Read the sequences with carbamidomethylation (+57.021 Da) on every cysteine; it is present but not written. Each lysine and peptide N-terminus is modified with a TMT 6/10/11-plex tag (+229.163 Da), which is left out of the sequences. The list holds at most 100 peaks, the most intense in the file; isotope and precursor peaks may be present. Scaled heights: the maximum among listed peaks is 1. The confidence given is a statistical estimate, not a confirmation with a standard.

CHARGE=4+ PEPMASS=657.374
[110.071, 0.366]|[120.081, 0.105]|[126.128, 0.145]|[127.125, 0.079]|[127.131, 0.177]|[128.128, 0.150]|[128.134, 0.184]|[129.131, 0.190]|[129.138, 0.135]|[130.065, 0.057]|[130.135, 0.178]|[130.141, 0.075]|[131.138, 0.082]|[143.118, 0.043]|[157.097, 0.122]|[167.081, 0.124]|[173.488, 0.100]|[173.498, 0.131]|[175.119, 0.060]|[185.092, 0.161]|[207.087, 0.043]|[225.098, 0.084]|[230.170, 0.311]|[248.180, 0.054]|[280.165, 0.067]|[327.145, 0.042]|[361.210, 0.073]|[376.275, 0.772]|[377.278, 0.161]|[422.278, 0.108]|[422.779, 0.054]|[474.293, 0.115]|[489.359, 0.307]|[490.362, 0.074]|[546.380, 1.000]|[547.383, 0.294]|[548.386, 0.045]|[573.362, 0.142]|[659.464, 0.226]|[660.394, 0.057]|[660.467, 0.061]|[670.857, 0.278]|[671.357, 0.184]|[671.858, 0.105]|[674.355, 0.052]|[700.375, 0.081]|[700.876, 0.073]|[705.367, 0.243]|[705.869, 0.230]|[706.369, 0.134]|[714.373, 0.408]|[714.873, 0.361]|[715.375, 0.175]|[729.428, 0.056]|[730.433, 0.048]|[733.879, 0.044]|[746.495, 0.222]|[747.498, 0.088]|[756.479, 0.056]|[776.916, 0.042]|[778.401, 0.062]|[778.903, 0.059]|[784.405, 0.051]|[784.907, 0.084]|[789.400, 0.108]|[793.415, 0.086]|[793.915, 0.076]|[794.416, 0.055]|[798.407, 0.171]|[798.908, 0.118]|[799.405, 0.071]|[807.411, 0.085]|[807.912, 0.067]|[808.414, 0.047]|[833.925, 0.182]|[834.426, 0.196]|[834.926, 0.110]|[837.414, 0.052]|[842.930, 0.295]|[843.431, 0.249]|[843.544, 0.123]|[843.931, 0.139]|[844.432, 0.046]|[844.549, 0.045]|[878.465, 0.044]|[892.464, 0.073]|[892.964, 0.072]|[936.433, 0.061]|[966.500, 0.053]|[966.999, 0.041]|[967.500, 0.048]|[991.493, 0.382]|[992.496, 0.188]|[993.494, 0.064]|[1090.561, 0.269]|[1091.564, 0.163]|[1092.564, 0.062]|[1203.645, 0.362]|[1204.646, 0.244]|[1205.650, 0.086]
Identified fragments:
immonium H: 110.071
reporter ion: 126.128
reporter ion: 127.125
reporter ion: 127.131
reporter ion: 128.128
reporter ion: 128.134
reporter ion: 129.131
reporter ion: 129.138
reporter ion: 130.135
reporter ion: 130.141
reporter ion: 131.138
internal PS-CO: 157.097
internal PS-H2O: 167.081
internal PS: 185.092
internal HS-H2O: 207.087
internal HS: 225.098
whole tag: 230.170
b1: 361.210
y1: 376.275
y1 isotope: 377.278
y6^2: 422.278
y6^2 isotope: 422.779
b2: 474.293
y2: 489.359
y2 isotope: 490.362
y3: 546.380
y3 isotope: 547.383
y3 2nd isotope: 548.386
b3: 573.362
y4: 659.464
b4: 660.394
y4 isotope: 660.467
b10^2: 670.857
b10^2 isotope: 671.357
b10^2 2nd isotope: 671.858
b11-H2O^2: 705.367
b11-H2O^2 isotope: 705.869
b11-H2O^2 2nd isotope: 706.369
b11^2: 714.373
b11^2 isotope: 714.873
b11^2 2nd isotope: 715.375
y5: 746.495
y5 isotope: 747.498
b12-H2O^2: 798.407
b12-H2O^2 isotope: 798.908
b12-H2O^2 2nd isotope: 799.405
b12^2: 807.411
b12^2 isotope: 807.912
b12^2 2nd isotope: 808.414
b13-H2O^2: 833.925
b13-H2O^2 isotope: 834.426
b13-H2O^2 2nd isotope: 834.926
b13^2: 842.930
b13^2 isotope: 843.431
y6: 843.544
b13^2 2nd isotope: 843.931
b13^2 3rd isotope: 844.432
y6 isotope: 844.549
b14^2: 892.464
b14^2 isotope: 892.964
b7: 991.493
b7 isotope: 992.496
b7 2nd isotope: 993.494
b8: 1090.561
b8 isotope: 1091.564
b8 2nd isotope: 1092.564
b9: 1203.645
b9 isotope: 1204.646
b9 2nd isotope: 1205.650
Call: MLVSSEDVLHSWAVPSLGLK
Estimated confidence: very high, 99%
Modified residues: only the fixed ones; Formula: C114[13C]8H198N26[15N]2O33S; Monoisotopic mass: 2625.4606 Da; Share of listed intensity explained: 86%; Bond coverage: 17 of 19

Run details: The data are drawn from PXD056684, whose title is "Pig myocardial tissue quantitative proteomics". The sample was obtained from Sus scrofa domesticus. Sample conditions: strain: Large White; material: myocardial tissue. Enzymatic digestion was performed using trypsin. Setup: Orbitrap Fusion, HCD.